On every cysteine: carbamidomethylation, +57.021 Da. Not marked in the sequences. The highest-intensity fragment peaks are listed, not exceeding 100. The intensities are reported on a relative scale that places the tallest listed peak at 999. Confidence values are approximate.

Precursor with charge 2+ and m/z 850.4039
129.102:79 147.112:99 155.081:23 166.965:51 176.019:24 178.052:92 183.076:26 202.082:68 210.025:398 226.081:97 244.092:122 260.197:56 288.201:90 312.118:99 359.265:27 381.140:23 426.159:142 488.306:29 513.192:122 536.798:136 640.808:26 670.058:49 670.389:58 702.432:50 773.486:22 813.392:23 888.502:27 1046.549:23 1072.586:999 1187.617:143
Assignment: (-17.03)-QAENSDPSDATLEVIK, confident, 99%
PTMs: cyclisation to pyroglutamate on the N-terminus
Elemental formula: C71H114N18O30
Precursor error: -0.9 ppm
Explained intensity: 73%
Cleavages seen: 11 of 15
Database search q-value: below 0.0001
Order not shown by the fragments: Q1-A2, P7-S8, D9-A10, T11-L12
Marked peaks:
* 1072.586 = y_10
* 1187.617 = y_11
* 426.159 = b_4
* 536.798 = y_10^2
* 513.192 = b_5
* 244.092 = internal EN
* 147.112 = y_1
* 312.118 = b_3
* 226.081 = internal EN-H2O
* 129.102 = y_1-H2O
* 202.082 = internal NS
* 260.197 = y_2
* 702.432 = y_6
* 488.306 = y_4
* 359.265 = y_3
* 888.502 = y_8
* 183.076 = b_2
* 155.081 = a_2

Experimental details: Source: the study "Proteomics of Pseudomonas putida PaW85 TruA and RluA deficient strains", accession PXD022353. Biological source: Pseudomonas putida KT2440. Experimental condition: strain: PaW85 (KT2440 isogenic); material: whole cells; genotype: wild type; medium: M9 glucose + casamino acids; time: mid-log phase. Enzymatic digestion was performed using trypsin. Instrument of acquisition: LTQ Orbitrap XL.